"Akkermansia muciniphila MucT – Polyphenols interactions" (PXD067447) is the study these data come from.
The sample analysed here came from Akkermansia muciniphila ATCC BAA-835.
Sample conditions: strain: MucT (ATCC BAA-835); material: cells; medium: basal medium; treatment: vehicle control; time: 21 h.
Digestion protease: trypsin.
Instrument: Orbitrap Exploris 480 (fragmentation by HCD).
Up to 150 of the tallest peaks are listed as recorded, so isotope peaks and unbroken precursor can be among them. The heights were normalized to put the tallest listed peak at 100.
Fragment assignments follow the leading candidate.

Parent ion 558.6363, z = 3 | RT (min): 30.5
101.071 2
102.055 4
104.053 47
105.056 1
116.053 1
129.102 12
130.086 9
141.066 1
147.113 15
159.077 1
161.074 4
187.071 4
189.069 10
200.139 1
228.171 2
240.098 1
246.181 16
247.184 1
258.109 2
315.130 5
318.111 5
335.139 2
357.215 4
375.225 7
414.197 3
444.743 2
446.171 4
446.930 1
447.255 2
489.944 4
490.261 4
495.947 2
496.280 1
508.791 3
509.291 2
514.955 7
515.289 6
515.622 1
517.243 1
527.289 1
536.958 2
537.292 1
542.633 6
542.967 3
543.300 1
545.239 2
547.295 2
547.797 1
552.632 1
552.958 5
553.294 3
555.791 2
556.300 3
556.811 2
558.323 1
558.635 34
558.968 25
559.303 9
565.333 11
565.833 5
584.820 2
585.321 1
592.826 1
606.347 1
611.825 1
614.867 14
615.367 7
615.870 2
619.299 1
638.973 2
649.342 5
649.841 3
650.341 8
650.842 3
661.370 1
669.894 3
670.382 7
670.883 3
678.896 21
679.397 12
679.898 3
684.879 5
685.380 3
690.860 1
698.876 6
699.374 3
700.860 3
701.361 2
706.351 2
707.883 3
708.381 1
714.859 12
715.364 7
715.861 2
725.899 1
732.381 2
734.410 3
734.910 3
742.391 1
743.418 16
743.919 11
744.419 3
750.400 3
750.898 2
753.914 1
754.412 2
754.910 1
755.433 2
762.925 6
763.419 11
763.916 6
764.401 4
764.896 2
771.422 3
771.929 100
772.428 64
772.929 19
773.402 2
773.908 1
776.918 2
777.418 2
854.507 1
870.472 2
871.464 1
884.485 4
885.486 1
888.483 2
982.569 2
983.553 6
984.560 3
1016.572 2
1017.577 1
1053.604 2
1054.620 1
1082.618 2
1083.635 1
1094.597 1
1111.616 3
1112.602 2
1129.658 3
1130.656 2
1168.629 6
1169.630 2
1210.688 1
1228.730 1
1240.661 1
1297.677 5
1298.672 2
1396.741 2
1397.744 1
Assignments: y_1 at 147.113, y_2 at 246.181, y_3 at 375.225, y_5 at 619.299, y_6 at 732.381, y_7 at 888.483, y_7^2+ at 444.743, y_8 at 1016.572, y_8^2+ at 508.791, y_9 at 1129.658, y_9^2+ at 565.333, y_10 at 1228.730, y_10^2+ at 614.867, y_11^2+ at 678.896, y_12^2+ at 743.418, y_12^3+ at 495.947, y_13^2+ at 771.929, y_13^3+ at 514.955, b_2 at 189.069, b_3 at 318.111, b_4 at 446.171, b_5 at 545.239, b_10^2+ at 592.826, b_11^2+ at 650.341, b_12^2+ at 714.859, b_13^2+ at 764.401, y_1-18 at 129.102, y_1-17 at 130.086, y_2-18 at 228.171, y_3-18 at 357.215, y_7-18 at 870.472, y_11-18^2+ at 669.894, y_11-17^2+ at 670.382, y_12-18^2+ at 734.410, y_13-18^2+ at 762.925, y_13-17^2+ at 763.419, b_12-17^2+ at 706.351, a_2 at 161.074, a_5 at 517.243, precursor-18^3+ at 552.632, precursor-17^3+ at 552.958, precursor^3+ at 558.635, int. GE-28 at 159.077, int. GE at 187.071, int. EQ-18 at 240.098, int. EQ at 258.109, int. GEQ at 315.130, int. GEQV at 414.197, immonium Q at 101.071, immonium E at 102.055, immonium M at 104.053, immonium M isotope at 105.056, y_2 isotope at 247.184, y_12^3+ isotope at 496.280, y_8^2+ isotope at 509.291, y_13^3+ isotope at 515.289, y_13^3+ 2nd isotope at 515.622, precursor-17^3+ isotope at 553.294, precursor^3+ isotope at 558.968, precursor^3+ 2nd isotope at 559.303, y_9^2+ isotope at 565.833, y_10^2+ isotope at 615.367, y_10^2+ 2nd isotope at 615.870, b_11^2+ isotope at 650.842, y_11-17^2+ isotope at 670.883, y_11^2+ isotope at 679.397, y_11^2+ 2nd isotope at 679.898, b_12^2+ isotope at 715.364, b_12^2+ 2nd isotope at 715.861, y_12-18^2+ isotope at 734.910, y_12^2+ isotope at 743.919, y_12^2+ 2nd isotope at 744.419, y_13-17^2+ isotope at 763.916, b_13^2+ isotope at 764.896, y_13^2+ isotope at 772.428, y_13^2+ 2nd isotope at 772.929, y_8 isotope at 1017.577, y_9 isotope at 1130.656
ID: MGEQVLKRLEDEVK [confident, 99%]
Modified residues: none
Molecular formula: C71H124N20O24S
Error: +3.1 ppm
Share of listed intensity explained: 80%
Precursor neutral mass: 1672.887 Da